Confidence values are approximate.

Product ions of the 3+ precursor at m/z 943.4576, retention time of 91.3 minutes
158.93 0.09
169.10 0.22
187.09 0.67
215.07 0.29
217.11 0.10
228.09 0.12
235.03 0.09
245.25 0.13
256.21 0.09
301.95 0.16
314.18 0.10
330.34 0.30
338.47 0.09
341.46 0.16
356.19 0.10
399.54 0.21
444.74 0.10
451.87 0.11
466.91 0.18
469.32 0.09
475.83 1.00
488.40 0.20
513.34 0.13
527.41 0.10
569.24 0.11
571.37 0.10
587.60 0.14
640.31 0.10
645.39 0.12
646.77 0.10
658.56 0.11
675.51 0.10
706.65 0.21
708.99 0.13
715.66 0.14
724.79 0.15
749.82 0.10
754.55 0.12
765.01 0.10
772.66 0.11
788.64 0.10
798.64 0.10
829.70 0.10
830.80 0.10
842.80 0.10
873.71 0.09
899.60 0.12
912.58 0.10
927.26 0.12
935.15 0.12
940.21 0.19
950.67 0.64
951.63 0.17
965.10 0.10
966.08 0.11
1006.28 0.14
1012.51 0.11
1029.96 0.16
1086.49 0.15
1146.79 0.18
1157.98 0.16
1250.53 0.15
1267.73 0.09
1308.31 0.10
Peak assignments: 706.65: y6, 950.67: y8, 475.83: y8++, 1146.79: y10, 899.60: y16++, 965.10: y17++, 1029.96: y18++, 1086.49: y19++, 724.79: y19+++, 1250.53: y22++, 330.34: b3, 587.60: b5, 658.56: b6, 940.21: b17++, 675.51: b12-H2O++, 187.09: a2, 951.63: y8 13C
Interpretation: TIDWAALEMQHADAEPVPFSTLTER
Posterior probability: 0.90
Lower-ranked matches: none close
PTMs: none
Theoretical neutral mass: 2827.3487 Da
Share of listed intensity explained: 44%
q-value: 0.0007
Order not shown by the fragments: T1-D3, W4-A5, Q10-E15, P16-V17, P18-F19, S20-R25

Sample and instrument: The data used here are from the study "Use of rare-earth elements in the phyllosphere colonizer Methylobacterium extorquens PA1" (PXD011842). Biological source: Methylorubrum extorquens PA1. Sample details: strain: PA1; material: bacterial cells. Proteins were subjected to digestion with trypsin. For these measurements the instrument was Orbitrap Fusion and fragmentation was done by HCD. Fragment masses are of low resolution, good to about 0.5 m/z.